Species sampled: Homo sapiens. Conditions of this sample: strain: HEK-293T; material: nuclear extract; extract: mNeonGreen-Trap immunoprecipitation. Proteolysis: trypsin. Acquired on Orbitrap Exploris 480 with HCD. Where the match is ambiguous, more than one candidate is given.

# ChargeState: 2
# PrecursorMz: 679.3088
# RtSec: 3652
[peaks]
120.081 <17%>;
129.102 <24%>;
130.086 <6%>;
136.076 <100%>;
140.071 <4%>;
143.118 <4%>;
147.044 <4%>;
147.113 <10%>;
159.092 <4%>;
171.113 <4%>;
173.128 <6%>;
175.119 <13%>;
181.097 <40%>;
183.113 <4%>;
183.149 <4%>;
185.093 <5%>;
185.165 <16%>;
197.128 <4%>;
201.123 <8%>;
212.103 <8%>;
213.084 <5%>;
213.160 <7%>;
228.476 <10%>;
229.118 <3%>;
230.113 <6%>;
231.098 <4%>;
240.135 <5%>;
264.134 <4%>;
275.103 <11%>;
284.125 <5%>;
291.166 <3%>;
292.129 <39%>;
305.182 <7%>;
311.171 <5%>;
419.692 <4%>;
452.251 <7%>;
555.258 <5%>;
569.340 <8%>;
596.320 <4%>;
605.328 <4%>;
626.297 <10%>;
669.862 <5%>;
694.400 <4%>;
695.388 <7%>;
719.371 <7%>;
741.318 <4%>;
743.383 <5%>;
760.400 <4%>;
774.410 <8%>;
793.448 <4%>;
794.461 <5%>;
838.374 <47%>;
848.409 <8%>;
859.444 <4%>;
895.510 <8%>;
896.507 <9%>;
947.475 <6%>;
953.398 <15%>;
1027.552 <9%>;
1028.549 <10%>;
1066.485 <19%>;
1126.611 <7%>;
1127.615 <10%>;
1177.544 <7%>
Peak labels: y1 147.11 | y3 305.18 | y4 452.25 | y5 555.26 | y6 626.30 | y7 741.32 | y8 838.37 | y8^2 419.69 | y9 953.40 | y10 1066.49 | b2 292.13 | y1-18 129.10 | y1-17 130.09 | y2-17 201.12 | b2-17 275.10 | a2 264.13 | int(ID) 229.12 | int(PDA) 284.13 | immonium F 120.08 | immonium Y 136.08
Suggested sequence: YQIDPDACFSAK
Certainty: confident, 99%
Alternative assignments: none in contention
Molecular formula: C60H88N14O20S
Theoretical neutral mass: 1356.6020 Da
Error: +0.8 ppm
Cleavages seen: 9 of 11
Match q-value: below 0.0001
Source protein: Non-selective voltage-gated ion channel VDAC1 (VDAC1, P21796)
Protein positions: 225-236
Organism: Homo sapiens
Neutral mass: 1356.603 Da
Order not shown by the fragments: Y1-Q2, S10-A11